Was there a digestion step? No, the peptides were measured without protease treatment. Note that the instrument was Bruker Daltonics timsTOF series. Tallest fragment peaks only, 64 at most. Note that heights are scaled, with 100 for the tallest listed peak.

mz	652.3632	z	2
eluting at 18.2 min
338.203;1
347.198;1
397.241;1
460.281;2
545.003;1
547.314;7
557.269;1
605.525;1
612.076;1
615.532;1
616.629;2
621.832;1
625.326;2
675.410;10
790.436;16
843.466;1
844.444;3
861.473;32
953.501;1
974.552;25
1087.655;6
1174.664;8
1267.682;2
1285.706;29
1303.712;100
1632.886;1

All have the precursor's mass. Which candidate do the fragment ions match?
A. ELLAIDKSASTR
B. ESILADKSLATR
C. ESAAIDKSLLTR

B, namely ESILADKSLATR. Per candidate, the matched b and y ions number 1 for A, 11 for B and 2 for C.

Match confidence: 99%
Matched peaks:
- y6²⁺, 338.203
- y3, 347.198
- y4, 460.281
- y5, 547.314
- y6, 675.410
- y7, 790.436
- y8-H2O, 843.466
- b8, 844.444
- y8, 861.473
- y9, 974.552
- y10, 1087.655
- y11, 1174.664
- parent, 1303.712